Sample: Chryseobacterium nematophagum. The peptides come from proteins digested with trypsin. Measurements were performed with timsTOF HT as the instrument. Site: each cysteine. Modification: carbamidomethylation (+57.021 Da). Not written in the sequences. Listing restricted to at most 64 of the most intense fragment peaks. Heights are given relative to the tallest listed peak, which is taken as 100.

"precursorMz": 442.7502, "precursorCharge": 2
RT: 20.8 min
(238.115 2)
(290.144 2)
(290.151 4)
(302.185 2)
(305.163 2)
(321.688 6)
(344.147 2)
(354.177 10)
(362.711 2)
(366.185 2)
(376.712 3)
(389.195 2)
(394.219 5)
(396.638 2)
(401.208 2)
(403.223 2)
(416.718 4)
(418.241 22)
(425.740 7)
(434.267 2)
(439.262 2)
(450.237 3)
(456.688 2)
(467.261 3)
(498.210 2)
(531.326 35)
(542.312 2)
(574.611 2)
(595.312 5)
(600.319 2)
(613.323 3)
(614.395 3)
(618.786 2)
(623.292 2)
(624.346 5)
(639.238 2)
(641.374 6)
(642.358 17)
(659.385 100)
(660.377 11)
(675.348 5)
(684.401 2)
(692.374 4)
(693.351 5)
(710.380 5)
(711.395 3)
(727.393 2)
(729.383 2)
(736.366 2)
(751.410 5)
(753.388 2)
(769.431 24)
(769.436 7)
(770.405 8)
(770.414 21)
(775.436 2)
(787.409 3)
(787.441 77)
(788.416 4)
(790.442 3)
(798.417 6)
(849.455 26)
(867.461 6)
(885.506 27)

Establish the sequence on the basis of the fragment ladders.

Since the precursor at m/z 442.7502 has charge 2+, its neutral mass is 883.486 Da.

The y-ion series, read from the C-terminus, with a start of 19.018 (water plus a proton):
y2 290.144: +271.126 = possibly D + R (order not shown)
y3 418.241: +128.097 = K
y4 531.326: +113.085 = L/I
y5 659.385: +128.059 = Q
y6 787.441: +128.056 = Q
From the last y ion to the intact peptide (MH+): 97.05 = P

For the b series, read from the N-terminus and start from a proton (1.007):
b? 354.177: +353.170 = residues not identified by this step
b? 467.261: +113.084 = L/I
b? 710.380: +243.119 = possibly D + K, or G + W, or R + S (order not shown)
What is left from the last b ion to MH+ less water: 156.10 = R

From b 710.380, y 290.144 and the neutral mass: 115.02 = D

matched_peptide = PQQIKDR; calculated_mass = 883.488 Da. The steps do not tell L from I, so the letters chosen there are not shown by the ladders.

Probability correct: 99%
Fragment annotation: 290.144 y2 +DR, 418.241 y3 +K, 531.326 y4 +I, 659.385 y5 +Q, 787.441 y6 +Q, 394.219 y6 2+, 354.177 b3 +PQQ, 467.261 b4 +I, 710.380 b6 +KD, 401.208 y3-NH3, 641.374 y5-H2O, 642.358 y5-NH3, 321.688 y5-NH3 2+, 769.431 y6-H2O, 770.414 y6-NH3, 450.237 b4-NH3, 692.374 b6-H2O, 693.351 b6-NH3